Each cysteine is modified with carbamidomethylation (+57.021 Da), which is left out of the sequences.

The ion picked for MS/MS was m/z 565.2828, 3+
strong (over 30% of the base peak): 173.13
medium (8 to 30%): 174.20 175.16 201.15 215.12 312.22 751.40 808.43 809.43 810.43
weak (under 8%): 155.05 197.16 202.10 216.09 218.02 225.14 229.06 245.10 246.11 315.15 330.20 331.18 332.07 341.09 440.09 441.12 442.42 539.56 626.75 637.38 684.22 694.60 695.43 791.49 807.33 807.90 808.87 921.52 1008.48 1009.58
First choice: TVELDESLGGGPVQHR - very likely, 95%
Calculated mass: 1692.8431 Da
Intensity explained: 44%
Protein match: HP domain-containing protein (AB1Y20_017897, A0AB34JQ23)
Taxon: Prymnesium parvum
Stretches of unproven order: T1-V2, L4-L8, G9-V13, H15-R16
Labelled peaks: 173.13: a2; 201.15: b2; 312.22: y2; 330.20: b3; 440.09: y3; 751.40: b15-H2O²⁺; 807.33: y8

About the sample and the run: Biological source: Prymnesium parvum. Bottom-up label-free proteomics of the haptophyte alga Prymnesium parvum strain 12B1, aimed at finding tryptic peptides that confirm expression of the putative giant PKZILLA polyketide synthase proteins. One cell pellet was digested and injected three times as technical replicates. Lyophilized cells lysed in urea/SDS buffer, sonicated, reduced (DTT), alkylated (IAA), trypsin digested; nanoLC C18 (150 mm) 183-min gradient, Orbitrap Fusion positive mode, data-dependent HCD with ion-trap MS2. Sample conditions: strain: 12B1; material: lyophilized cell pellet; extract: tryptic peptides (urea/SDS lysate). Digestion protease: trypsin. Note that the data were acquired on Orbitrap Fusion with HCD fragmentation. Fragment masses are of low resolution, good to about 0.5 m/z.